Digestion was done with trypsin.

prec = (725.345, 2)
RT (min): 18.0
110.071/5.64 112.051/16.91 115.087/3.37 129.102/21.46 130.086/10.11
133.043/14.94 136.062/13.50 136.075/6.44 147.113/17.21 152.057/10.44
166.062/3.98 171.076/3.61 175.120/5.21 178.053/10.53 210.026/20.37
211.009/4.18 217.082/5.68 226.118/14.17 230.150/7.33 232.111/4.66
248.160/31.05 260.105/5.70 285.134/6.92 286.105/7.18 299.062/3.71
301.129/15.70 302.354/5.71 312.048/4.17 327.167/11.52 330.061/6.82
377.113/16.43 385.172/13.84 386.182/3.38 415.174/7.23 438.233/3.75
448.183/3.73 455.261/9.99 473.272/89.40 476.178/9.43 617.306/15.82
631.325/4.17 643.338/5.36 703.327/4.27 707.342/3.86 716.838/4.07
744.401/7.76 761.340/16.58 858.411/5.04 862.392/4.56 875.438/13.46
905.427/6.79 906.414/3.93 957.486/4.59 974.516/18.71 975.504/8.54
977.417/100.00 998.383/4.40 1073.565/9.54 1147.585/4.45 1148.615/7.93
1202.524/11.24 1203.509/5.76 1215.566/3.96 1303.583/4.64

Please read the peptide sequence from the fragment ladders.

The neutral mass is 1448.675 Da for the 2+ precursor at m/z 725.345.

The y ions, taken from the C-terminus, build up from water plus a proton (19.018):
y1 147.113: +128.095 = K
y2 248.160: +101.047 = T
y4 473.272: +225.112 = perhaps P + Q (order unknown)
y6 744.401: +271.129 = perhaps D + R (order unknown)
y7 875.438: +131.037 = M
y8 974.516: +99.078 = V
y9 1073.565: +99.049 = V
Delta (MH+ - last y): 376.12 = an unassigned stretch

b ions in order from the N-terminus, measured from a proton (1.007):
b2 217.082: +216.075 = perhaps D + T, or E + S (order unknown)
b3 377.113: +160.031 = C(+57.02)
b4 476.178: +99.065 = V
b? 862.392: +386.214 = an unassigned stretch
b? 977.417: +115.025 = D
b? 1202.524: +225.107 = perhaps P + Q (order unknown)
b? 1303.583: +101.059 = T
How far from the last b ion to MH+ minus water? 128.09 = K

Between the cleavages of b 862.392 and y 744.401, by the precursor mass: 156.10 = R

Together the steps give [216.075]C[Carbamidomethyl]VVMRD[225.107]TK, with each open stretch written as its mass.

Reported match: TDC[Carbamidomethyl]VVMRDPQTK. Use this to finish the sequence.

216.075 Da is TD, whose residues add up to 216.075.
225.107 Da is PQ, whose residues add up to 225.111.
The whole peptide comes to 1448.675 Da, against 1448.675 measured.

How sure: 99%
Fragment annotation: 147.113 is y1 | 248.160 is y2 | 473.272 is y4 | 744.401 is y6 | 875.438 is y7 | 974.516 is y8 | 1073.565 is y9 | 617.306 is y10++ | 217.082 is b2 | 377.113 is b3 | 476.178 is b4 | 862.392 is b7 | 977.417 is b8 | 1202.524 is b10 | 1303.583 is b11 | 129.102 is y1-H2O | 130.086 is y1-NH3 | 230.150 is y2-H2O | 455.261 is y4-H2O | 858.411 is y7-NH3 | 957.486 is y8-NH3 | 448.183 is a4 | 716.838 is parent-NH3++ | 226.118 is internal PQ | 232.111 is internal C[Carbamidomethyl]V-CO | 260.105 is internal C[Carbamidomethyl]V | 327.167 is internal PQT | 133.043 is imm C(cam)